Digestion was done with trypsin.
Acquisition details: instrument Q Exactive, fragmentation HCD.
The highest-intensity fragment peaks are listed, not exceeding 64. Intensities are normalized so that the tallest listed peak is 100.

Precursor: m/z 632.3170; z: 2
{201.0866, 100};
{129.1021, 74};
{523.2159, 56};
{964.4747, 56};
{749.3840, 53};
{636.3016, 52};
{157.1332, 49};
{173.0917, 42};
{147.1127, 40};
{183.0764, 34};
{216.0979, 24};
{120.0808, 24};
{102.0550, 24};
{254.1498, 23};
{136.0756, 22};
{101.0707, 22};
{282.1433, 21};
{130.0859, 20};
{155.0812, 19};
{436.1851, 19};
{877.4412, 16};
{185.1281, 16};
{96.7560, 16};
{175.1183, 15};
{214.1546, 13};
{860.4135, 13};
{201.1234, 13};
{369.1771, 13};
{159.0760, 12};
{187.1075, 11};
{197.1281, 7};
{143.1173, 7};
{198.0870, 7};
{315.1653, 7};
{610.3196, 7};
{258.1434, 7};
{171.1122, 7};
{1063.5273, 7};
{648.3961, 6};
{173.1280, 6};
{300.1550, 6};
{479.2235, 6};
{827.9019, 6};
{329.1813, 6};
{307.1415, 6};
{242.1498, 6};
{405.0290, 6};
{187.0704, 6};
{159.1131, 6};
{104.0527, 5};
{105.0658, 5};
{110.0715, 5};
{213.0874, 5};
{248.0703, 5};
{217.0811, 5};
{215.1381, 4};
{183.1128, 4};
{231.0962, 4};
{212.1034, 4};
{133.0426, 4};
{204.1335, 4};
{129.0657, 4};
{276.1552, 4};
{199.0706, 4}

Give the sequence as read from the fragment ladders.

Precursor at m/z 632.3170 and 2+, hence neutral mass 1262.619 Da.

y fragments, read from the C-terminus, starting with one water and one proton (19.018):
y1 147.1127: +128.0949 = K
y2 276.1552: +129.0425 = E
y3 436.1851: +160.0299 = C(+57.02)
y4 523.2159: +87.0308 = S
y5 636.3016: +113.0857 = L/I
y6 749.3840: +113.0824 = L/I
y7 877.4412: +128.0572 = Q
y8 964.4747: +87.0335 = S
From the final y ion to the full peptide (MH+): 299.15 = a gap that fits L/I + W (order open)

In the b series, reading runs from the N-terminus and begins at a proton (1.007):
b2 201.0866: +200.0793 = a gap that fits A + E (order open)
b3 300.1550: +99.0684 = V

That gives {200.0793}VSQLLSC(cam)EK; these steps do not settle the rest. L = Leu or Ile.

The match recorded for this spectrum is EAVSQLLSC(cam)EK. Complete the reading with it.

Gap 200.0793 -> EA (200.080)
Total: 1262.618 Da calculated, 1262.619 Da from the precursor.

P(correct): 0.99
Annotated peaks:
- imm(Q), 101.0707
- a1, 102.0550
- y1-18, 129.1021
- y1-17, 130.0859
- imm(C(cam)), 133.0426
- AV-28 internal, 143.1173
- y1, 147.1127
- VS-28 internal, 159.1131
- AV internal, 171.1122
- a2, 173.0917
- LS-28 internal, 173.1280
- b2-18, 183.0764
- LS-18 internal, 183.1128
- VS internal, 187.1075
- SQ-18 internal, 198.0870
- b2, 201.0866
- LS internal, 201.1234
- QL-28 internal, 214.1546
- SQ internal, 216.0979
- QL internal, 242.1498
- SC(cam) internal, 248.0703
- y2-18, 258.1434
- y2, 276.1552
- b3-18, 282.1433
- b3, 300.1550
- VSQ internal, 315.1653
- SQL internal, 329.1813
- b4-18, 369.1771
- y3, 436.1851
- y4, 523.2159
- b6-18, 610.3196
- y5, 636.3016
- y6, 749.3840
- y7-17, 860.4135
- y7, 877.4412
- y8, 964.4747